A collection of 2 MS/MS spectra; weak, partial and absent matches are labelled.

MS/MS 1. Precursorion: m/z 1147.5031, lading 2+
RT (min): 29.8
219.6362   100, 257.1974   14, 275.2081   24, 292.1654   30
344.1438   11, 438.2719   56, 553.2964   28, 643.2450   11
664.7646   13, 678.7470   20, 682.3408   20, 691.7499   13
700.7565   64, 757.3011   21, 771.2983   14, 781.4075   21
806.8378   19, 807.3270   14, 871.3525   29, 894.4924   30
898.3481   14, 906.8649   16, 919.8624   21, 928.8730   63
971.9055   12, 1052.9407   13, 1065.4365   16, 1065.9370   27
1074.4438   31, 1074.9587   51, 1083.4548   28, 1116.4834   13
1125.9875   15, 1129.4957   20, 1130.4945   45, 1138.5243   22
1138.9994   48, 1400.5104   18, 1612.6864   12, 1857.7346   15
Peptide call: TSQNSELNNMQDLVEDYKK plus a potassium ion in place of a proton (+37.956 Da), site not determined
Estimated confidence: possible
Matched peaks:
ion	m/z
y3	438.2719
precursor-NH3++	1138.9994
b18++	1074.4438
y7	894.4924
y4	553.2964
b18-NH3++	1065.9370
y2	275.2081
y6	781.4075
y5	682.3408
b12	1400.5104
b18-H2O++	1065.4365
y2-H2O	257.1974
b14	1612.6864
internal VED	344.1438

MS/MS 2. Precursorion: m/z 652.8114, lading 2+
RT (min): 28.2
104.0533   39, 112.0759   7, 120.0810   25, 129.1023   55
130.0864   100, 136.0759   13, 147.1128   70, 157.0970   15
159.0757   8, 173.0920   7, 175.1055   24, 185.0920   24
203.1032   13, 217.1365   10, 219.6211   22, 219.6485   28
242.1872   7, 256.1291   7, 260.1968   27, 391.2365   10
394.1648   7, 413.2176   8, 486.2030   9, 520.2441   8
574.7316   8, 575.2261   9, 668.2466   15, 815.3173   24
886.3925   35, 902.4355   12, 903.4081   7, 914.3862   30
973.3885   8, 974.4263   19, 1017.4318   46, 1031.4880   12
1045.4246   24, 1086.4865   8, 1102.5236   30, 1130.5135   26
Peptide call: TTAENEFVMLK with a sodium ion in place of a proton (+21.982 Da) (unlocalised)
Estimated confidence: probable
Matched peaks:
ion	m/z
y1-NH3	130.0864
y1	147.1128
y1-H2O	129.1023
a9	1017.4318
Imm-M	104.0533
a8	886.3925
y9	1102.5236
b8	914.3862
y2	260.1968
Imm-F	120.0810
b9	1045.4246
a2	175.1055
b2-H2O	185.0920
b7	815.3173
b6	668.2466
b2	203.1032
y8	1031.4880
y7	902.4355
y3	391.2365
b3-H2O	256.1291
internal TA	173.0920
y2-H2O	242.1872

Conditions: The sample comes from Plasmodium falciparum 3D7. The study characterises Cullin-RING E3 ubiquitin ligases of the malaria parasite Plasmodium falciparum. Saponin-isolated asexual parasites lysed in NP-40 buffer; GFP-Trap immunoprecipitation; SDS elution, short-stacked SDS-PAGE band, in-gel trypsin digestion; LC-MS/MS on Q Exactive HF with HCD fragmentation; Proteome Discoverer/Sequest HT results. The proteins underwent trypsin digestion. Instrument: Q Exactive HF (fragmentation by HCD).